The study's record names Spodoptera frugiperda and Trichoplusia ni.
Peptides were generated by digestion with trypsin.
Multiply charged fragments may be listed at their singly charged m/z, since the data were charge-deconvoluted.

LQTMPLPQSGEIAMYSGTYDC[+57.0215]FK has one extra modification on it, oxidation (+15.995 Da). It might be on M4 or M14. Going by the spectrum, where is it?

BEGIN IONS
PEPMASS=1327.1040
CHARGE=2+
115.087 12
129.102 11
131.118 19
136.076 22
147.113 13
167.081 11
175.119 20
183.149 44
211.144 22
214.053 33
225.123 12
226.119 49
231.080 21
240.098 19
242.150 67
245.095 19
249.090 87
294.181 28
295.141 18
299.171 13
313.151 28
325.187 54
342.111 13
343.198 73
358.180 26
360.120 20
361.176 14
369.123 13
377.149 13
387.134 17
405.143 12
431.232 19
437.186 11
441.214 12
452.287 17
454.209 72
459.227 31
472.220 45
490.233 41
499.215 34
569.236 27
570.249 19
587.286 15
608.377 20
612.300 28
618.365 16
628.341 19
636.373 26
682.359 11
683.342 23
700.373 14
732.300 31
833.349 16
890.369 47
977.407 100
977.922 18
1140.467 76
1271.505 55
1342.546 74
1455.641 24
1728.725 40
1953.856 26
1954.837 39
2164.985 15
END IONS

Compatible with b4 at 490.233, y10 at 1271.505 and y11 at 1342.546: M4. Not compatible: M14. site: M4 | peptide: LQTM[+15.9949]PLPQSGEIAMYSGTYDC[+57.0215]FK.

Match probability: 0.99
Marked peaks: 129.102 (y1-H2O), 136.076 (immonium Y), 147.113 (y1), 183.149 (int PL-CO), 211.144 (int PL), 225.123 (b2-NH3), 226.119 (int PQ), 231.080 (int TM[+15.9949]-H2O), 242.150 (b2), 245.095 (int M[+15.9949]P), 249.090 (int TM[+15.9949]), 294.181 (y2), 295.141 (int PQS-H2O), 313.151 (int PQS), 325.187 (b3-H2O), 343.198 (b3), 358.180 (int M[+15.9949]PL), 377.149 (int QTM[+15.9949]), 437.186 (y3-NH3), 454.209 (y3), 459.227 (int TM[+15.9949]PL), 472.220 (b4-H2O), 490.233 (b4), 499.215 (int PQSGE), 569.236 (y4), 587.286 (b5), 612.300 (int PQSGEI), 636.373 (b6-CH4SO), 682.359 (b6-H2O), 683.342 (b6-NH3), 700.373 (b6), 732.300 (y5), 833.349 (y6), 890.369 (y7), 977.407 (y8), 1140.467 (y9), 1271.505 (y10), 1342.546 (y11), 1455.641 (y12), 1728.725 (y15)